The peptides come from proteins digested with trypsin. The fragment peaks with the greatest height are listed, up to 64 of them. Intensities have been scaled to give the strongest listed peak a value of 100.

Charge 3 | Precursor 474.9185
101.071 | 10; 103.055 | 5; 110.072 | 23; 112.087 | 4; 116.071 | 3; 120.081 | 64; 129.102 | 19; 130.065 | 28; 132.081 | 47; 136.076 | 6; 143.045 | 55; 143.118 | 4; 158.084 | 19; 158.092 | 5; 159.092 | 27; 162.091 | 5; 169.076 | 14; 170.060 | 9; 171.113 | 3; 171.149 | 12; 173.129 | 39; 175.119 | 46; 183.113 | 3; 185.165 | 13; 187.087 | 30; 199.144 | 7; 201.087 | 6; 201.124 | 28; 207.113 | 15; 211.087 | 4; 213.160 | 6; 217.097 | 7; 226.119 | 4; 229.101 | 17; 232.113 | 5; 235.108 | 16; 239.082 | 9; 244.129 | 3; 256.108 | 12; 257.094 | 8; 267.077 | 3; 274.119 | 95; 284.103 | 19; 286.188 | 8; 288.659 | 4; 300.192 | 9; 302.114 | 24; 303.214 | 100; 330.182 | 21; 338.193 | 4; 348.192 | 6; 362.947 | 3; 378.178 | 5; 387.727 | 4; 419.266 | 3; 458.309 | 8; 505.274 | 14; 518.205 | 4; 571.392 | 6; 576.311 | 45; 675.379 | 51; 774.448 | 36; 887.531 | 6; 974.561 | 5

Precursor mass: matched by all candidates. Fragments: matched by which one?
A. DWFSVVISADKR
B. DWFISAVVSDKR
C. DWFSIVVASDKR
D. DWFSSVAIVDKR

C fits best. Tally of matched b and y ions: 7 for A, 7 for B, 12 for C and 5 for D.

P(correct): 98%
Ions assigned:
303.214 → y2
274.119 → a2
120.081 → Imm-F
675.379 → y6
175.119 → y1
576.311 → y5
173.129 → internal SI-CO
774.448 → y7
201.124 → internal SI
159.092 → Imm-W
302.114 → b2
330.182 → internal FSI-H2O
284.103 → b2-H2O
235.108 → internal FS
207.113 → internal FS-CO
505.274 → y4
185.165 → internal IV-CO
171.149 → internal VV-CO
300.192 → internal SIV
286.188 → y2-NH3
217.097 → internal FS-H2O
199.144 → internal VV
348.192 → internal FSI
213.160 → internal IV
887.531 → y8
974.561 → y9
158.092 → y1-NH3
288.659 → y5(2+)
518.205 → b4-H2O
143.118 → internal VA-CO
112.087 → Imm-R-NH3
338.193 → y6(2+)
387.727 → y7(2+)
244.129 → internal DK
171.113 → internal VA
183.113 → internal SI-H2O